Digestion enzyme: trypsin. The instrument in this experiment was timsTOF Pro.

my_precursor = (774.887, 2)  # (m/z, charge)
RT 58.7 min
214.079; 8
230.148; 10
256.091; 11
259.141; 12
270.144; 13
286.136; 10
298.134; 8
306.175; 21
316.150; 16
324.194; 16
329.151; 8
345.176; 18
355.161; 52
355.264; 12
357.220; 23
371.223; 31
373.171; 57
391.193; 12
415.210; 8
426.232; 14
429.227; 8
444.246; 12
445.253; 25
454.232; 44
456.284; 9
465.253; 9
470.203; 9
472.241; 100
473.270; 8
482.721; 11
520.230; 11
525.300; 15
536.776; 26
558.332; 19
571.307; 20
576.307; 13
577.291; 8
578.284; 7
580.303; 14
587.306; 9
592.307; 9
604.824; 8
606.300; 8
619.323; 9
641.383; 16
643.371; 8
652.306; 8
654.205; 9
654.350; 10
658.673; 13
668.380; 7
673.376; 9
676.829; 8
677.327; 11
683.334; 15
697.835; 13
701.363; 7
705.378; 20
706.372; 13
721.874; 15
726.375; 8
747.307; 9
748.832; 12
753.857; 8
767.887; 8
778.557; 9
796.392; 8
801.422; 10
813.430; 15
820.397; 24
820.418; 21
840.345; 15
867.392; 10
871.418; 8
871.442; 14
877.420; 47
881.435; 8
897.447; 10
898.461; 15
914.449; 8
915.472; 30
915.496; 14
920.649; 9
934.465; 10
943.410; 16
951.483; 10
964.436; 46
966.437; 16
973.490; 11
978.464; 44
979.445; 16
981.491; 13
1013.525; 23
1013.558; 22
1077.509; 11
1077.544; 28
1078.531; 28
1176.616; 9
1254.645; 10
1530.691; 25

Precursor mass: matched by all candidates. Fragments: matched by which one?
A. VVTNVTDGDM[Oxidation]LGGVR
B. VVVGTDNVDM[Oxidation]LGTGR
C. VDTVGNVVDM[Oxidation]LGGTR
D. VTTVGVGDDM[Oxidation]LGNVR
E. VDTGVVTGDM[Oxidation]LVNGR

It's E: VDTGVVTGDM[Oxidation]LVNGR. Tally of matched b and y ions: 1 for A, 3 for B, 3 for C, 4 for D and 12 for E.

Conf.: 99%
Labelled peaks:
b3-H2O: 298.134
b3: 316.150
y3-NH3: 329.151
a4: 345.176
b4-H2O: 355.161
b4: 373.171
a5: 444.246
y4: 445.253
b5-H2O: 454.232
b5: 472.241
y5: 558.332
b6: 571.307
y11-NH3^2+: 580.303
b7-H2O: 654.350
y6: 705.378
y7: 820.397
y8: 877.420
y9: 978.464
y10: 1077.544
y11: 1176.616